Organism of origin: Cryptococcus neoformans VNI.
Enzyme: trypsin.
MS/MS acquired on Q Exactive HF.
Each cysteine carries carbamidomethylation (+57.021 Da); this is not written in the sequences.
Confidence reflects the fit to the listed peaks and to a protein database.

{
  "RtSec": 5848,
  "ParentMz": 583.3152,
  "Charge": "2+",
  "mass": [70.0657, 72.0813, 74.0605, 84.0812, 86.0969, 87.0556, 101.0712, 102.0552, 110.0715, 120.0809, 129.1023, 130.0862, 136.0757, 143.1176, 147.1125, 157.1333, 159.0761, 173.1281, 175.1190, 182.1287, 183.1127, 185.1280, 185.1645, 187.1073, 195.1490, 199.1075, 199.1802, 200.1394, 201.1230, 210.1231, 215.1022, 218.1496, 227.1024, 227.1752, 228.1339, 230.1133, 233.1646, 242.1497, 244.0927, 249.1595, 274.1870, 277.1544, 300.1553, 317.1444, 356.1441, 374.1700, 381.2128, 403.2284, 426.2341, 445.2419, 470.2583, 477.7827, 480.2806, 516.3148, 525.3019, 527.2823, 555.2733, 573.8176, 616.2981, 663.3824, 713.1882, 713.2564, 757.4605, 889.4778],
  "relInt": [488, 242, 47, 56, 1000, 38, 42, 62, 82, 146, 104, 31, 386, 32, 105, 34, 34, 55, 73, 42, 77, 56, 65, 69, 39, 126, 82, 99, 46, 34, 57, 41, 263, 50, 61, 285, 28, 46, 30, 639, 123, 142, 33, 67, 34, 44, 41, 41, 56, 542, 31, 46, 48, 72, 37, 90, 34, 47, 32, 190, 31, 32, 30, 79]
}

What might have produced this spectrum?
YLPEFLEVR [0.99]

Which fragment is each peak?
imm(P) at 70.07 | imm(V) at 72.08 | imm(L/I) at 86.10 | imm(E) at 102.06 | imm(F) at 120.08 | imm(Y) at 136.08 | y1 at 175.12 | internal PE-CO at 199.11 | internal PE at 227.10 | a2 at 249.16 | y2 at 274.19 | b2 at 277.15 | internal PEF at 374.17 | y3 at 403.23 | y7^2 at 445.24 | y4 at 516.31 | internal PEFLE at 616.30 | y5 at 663.38 | y7 at 889.48

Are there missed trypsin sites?
It has none.

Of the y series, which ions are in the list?
y1, y2, y3, y4, y5 and y7.

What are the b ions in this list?
b2.

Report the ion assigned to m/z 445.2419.
The ion y7^2 accounts for m/z 445.2419: the last 7 residues (PEFLEVR), charge 2+.